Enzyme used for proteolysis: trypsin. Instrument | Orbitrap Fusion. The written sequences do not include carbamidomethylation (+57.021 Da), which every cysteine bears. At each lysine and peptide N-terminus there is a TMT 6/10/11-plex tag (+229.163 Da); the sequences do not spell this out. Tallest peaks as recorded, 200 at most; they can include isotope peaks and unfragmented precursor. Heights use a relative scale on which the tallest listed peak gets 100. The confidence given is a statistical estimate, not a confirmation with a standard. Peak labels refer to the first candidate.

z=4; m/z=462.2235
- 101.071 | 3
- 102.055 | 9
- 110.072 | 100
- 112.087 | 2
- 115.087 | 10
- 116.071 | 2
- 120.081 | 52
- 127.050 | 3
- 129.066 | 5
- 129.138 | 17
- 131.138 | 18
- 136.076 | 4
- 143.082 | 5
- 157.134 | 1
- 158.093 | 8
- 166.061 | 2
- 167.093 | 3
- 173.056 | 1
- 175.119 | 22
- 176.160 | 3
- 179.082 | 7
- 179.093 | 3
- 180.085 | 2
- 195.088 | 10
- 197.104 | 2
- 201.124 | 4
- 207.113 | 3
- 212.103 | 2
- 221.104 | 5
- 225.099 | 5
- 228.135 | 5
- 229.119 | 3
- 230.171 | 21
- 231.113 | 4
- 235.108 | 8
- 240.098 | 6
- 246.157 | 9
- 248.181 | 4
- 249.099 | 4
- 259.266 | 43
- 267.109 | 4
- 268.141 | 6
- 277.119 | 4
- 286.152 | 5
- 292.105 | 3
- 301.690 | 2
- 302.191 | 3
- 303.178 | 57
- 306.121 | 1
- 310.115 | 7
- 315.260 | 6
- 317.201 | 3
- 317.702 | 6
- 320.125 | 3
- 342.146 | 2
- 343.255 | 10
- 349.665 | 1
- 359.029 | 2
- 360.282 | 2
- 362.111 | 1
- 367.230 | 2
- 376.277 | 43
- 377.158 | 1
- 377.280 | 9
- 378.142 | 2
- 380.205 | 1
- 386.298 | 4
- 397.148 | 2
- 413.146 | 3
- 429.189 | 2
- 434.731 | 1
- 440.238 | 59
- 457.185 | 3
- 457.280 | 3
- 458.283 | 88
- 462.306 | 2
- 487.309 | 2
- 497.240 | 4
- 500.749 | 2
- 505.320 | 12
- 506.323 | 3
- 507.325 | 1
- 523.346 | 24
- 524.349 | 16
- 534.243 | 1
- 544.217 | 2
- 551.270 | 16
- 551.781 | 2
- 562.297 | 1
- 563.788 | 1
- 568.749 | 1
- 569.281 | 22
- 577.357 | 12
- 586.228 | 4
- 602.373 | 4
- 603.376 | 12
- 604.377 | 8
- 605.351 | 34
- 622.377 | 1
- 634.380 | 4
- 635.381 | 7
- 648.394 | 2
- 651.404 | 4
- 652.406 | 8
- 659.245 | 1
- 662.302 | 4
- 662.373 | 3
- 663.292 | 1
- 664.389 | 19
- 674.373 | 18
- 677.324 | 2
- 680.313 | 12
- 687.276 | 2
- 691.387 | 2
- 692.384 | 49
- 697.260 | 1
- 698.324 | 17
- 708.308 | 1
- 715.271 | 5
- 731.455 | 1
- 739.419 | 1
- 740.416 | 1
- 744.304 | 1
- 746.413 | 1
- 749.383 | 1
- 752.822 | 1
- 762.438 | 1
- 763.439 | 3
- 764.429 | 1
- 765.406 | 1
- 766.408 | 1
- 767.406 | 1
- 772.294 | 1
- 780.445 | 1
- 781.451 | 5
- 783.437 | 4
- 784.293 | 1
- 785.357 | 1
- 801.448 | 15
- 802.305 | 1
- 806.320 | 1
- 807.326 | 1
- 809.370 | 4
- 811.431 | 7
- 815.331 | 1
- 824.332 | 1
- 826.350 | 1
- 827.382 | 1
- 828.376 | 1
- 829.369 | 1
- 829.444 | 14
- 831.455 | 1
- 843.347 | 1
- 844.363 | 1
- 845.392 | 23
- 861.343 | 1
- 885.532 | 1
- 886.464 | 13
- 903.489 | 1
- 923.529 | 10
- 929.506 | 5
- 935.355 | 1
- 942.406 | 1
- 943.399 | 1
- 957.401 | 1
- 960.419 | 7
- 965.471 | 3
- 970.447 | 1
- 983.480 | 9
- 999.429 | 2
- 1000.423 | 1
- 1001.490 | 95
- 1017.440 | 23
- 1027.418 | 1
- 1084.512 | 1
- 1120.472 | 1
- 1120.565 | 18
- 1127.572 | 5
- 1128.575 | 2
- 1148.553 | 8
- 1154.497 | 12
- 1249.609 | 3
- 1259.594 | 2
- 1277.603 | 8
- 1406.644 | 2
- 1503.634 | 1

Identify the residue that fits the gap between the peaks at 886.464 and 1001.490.
Subtraction gives 115.026, which matches the residue mass of aspartate (D) (115.027).

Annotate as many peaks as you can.
y1+ +R = 175.119, y2+ +A = 246.157, y3+ +G = 303.178, y4+ +H = 440.238, y5+ +E = 569.281, y6+ +Q(deam) = 698.324, y6++ = 349.665, y7+ +F = 845.392, y8+ +D = 960.419, y9+ +G = 1017.440, y10+ +H = 1154.497, y13+ +N(deam)FS = 1503.634, b1+ +L = 343.255, b2+ +N(deam) = 458.283, b3+ +F = 605.351, b4+ +S = 692.384, b5+ +H = 829.444, b6+ +G = 886.464, b7+ +D = 1001.490, b8+ +F = 1148.553, b9+ +Q(deam) = 1277.603, b10+ +E = 1406.644, b12+++ +HG = 534.243, y1-NH3+ = 158.093, y3-NH3+ = 286.152, y5-H2O+ = 551.270, y6-H2O+ = 680.313, y7-H2O+ = 827.382, y8-H2O+ = 942.406, y8-NH3+ = 943.399, y9-H2O+ = 999.429, y10-H2O++ = 568.749, b4-H2O+ = 674.373, b5-H2O+ = 811.431, b6-H2O++ = 434.731, b7-H2O+ = 983.480, b9-H2O+ = 1259.594, a1+ = 315.260, a3+ = 577.357, a4+ = 664.389, a5+ = 801.448, a8+ = 1120.565, a9+ = 1249.609, int. GA-CO = 101.071, int. GA = 129.066, int. HG-CO = 167.093, int. GD = 173.056, int. HG = 195.088, int. SH-CO = 197.104, int. FS-CO = 207.113, int. SH = 225.099, int. FS = 235.108, int. EH-H2O = 249.099, int. EH = 267.109, int. FQ(deam) = 277.119, int. HGD = 310.115, int. GDF = 320.125, int. SHGD = 397.148, int. FSHG = 429.189, int. HGDF = 457.185, imm(E) = 102.055, imm(H) = 110.072, imm(R-NH3) = 112.087, imm(F) = 120.081, tag ion = 230.171, reporter = 129.138, reporter = 131.138

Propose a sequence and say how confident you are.
* LN(deam)FSHGDFQ(deam)EHGAR - near certain

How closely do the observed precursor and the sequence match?
The error is +0.2 ppm, given a calculated m/z of 462.2234.

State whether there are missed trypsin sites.
Missed cleavages: none.

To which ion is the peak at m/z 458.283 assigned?
What appears at m/z 458.283 is b2+, namely the first 2 residues (LN), charge 1+.

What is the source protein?
Pyruvate kinase (O66010), residues 33 to 46.